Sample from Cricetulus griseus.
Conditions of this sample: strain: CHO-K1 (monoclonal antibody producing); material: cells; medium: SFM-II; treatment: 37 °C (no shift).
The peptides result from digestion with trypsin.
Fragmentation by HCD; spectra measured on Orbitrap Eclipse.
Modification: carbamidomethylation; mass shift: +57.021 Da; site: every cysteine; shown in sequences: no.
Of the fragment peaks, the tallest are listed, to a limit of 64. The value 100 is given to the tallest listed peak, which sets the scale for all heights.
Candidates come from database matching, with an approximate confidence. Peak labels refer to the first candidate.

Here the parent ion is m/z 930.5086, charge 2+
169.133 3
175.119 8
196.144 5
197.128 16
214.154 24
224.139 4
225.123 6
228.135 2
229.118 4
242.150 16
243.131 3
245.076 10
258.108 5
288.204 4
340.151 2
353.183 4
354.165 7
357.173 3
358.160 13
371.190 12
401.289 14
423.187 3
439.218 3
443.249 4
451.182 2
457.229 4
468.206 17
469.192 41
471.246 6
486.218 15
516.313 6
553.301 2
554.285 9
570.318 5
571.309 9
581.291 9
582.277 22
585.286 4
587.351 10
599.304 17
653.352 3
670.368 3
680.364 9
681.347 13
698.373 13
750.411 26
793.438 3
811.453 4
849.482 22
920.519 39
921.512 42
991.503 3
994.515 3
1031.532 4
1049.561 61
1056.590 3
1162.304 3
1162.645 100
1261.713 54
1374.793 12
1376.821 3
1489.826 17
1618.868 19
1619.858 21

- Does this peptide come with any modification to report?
  The answer is no.

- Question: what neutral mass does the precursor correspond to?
  1859.003 Da. Working: subtract the proton mass 1.00728 from the m/z, then multiply by 2.

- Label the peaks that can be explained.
  175.12 -> y1, 214.15 -> a2, 224.14 -> b2-18, 225.12 -> b2-17, 229.12 -> DL internal, 242.15 -> b2, 243.13 -> LE internal, 245.08 -> ED internal, 288.20 -> y2, 340.15 -> LED-18 internal, 353.18 -> b3-18, 354.17 -> b3-17, 358.16 -> LED internal, 371.19 -> b3, 401.29 -> y3, 457.23 -> EDLV internal, 468.21 -> b4-18, 469.19 -> b4-17, 471.25 -> LEDL internal, 486.22 -> b4, 516.31 -> y4, 570.32 -> y5-17, 571.31 -> a5, 581.29 -> b5-18, 582.28 -> b5-17, 587.35 -> y5, 599.30 -> b5, 680.36 -> b6-18, 681.35 -> b6-17, 698.37 -> b6, 750.41 -> y6, 793.44 -> b7-18, 811.45 -> b7, 849.48 -> y7, 920.52 -> y8, 921.51 -> prec-18(2+), 994.52 -> b9-17, 1049.56 -> y9, 1162.65 -> y10, 1261.71 -> y11, 1374.79 -> y12, 1489.83 -> y13, 1618.87 -> y14, 1619.86 -> y14 isotope

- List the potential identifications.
  QLEDLVIEAVYADILR
P(correct): 99%

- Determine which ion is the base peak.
  The ion observed at m/z 1162.645 is y10. It represents the last 10 residues (IEAVYADILR), charge 1+.

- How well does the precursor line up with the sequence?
  Since the calculated m/z is 930.5093, the error works out to -0.7 ppm.